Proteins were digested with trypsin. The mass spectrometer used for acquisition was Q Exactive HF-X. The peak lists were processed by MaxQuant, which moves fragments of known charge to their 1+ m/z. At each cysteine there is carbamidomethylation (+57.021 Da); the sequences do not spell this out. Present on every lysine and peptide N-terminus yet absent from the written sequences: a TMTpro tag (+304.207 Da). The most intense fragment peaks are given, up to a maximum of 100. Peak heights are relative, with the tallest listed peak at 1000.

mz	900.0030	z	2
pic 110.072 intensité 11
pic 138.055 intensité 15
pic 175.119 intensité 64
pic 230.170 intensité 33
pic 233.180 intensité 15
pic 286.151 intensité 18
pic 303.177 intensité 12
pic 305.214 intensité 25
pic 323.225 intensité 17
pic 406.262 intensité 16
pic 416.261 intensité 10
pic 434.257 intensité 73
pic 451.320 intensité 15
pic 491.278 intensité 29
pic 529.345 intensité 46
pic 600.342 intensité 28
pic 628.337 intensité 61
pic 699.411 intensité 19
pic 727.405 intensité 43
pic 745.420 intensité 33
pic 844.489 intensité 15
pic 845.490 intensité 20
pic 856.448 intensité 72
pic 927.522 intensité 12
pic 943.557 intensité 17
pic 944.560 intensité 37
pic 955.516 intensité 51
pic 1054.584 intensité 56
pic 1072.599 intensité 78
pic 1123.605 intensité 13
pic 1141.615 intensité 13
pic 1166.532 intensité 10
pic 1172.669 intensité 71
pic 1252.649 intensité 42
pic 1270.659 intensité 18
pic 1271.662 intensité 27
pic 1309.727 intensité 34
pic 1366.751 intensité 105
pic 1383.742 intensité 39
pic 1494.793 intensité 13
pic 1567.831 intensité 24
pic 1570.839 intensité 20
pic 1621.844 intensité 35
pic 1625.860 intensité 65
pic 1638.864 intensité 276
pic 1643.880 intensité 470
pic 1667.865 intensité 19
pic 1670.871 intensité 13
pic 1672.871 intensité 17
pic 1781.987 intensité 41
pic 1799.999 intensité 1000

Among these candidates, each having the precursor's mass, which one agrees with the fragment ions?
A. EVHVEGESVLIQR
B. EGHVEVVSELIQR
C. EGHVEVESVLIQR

Answer: B
Matched b and y ions per candidate: 9 for A, 18 for B and 15 for C.

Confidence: confident, 99%
Annotation: 110.072 -> imm. H | 175.119 -> y1 | 286.151 -> y2-NH3 | 303.177 -> y2 | 305.214 -> tag ion | 406.262 -> a1 | 416.261 -> y3 | 434.257 -> b1 | 491.278 -> b2 | 529.345 -> y4 | 600.342 -> a3 | 628.337 -> b3 | 699.411 -> a4 | 727.405 -> b4 | 745.420 -> y6 | 844.489 -> y7 | 856.448 -> b5 | 927.522 -> a6 | 943.557 -> y8 | 955.516 -> b6 | 1054.584 -> b7 | 1072.599 -> y9 | 1123.605 -> b8-H2O | 1141.615 -> b8 | 1252.649 -> b9-H2O | 1270.659 -> b9 | 1271.662 -> b9 isotope | 1383.742 -> b10